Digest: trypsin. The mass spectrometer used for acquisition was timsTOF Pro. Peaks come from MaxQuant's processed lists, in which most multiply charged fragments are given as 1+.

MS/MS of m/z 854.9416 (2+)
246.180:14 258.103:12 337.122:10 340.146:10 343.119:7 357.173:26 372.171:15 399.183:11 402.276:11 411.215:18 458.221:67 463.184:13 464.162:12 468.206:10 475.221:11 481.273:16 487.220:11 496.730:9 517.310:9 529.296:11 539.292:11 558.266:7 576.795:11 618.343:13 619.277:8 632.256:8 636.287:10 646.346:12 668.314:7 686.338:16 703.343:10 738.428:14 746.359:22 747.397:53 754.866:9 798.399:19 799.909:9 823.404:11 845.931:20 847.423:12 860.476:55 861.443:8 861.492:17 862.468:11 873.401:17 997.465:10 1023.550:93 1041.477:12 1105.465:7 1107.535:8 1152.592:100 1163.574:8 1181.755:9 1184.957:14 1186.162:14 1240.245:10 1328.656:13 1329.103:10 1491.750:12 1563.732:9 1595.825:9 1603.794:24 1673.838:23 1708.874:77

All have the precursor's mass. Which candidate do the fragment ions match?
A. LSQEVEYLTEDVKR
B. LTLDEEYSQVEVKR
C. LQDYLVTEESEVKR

Choose A, LSQEVEYLTEDVKR.

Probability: 99%
Identified fragments:
m/z 357.173: internal-QEV
m/z 402.276: y3
m/z 458.221: b4
m/z 517.310: y4
m/z 539.292: b5-18
m/z 576.795: y9^2+
m/z 646.346: y5
m/z 668.314: b6-18
m/z 686.338: b6
m/z 746.359: y12-17^2+
m/z 747.397: y6
m/z 798.399: y13^2+
m/z 845.931: parent-18^2+
m/z 860.476: y7
m/z 1023.550: y8
m/z 1152.592: y9
m/z 1491.750: y12-17
m/z 1708.874: parent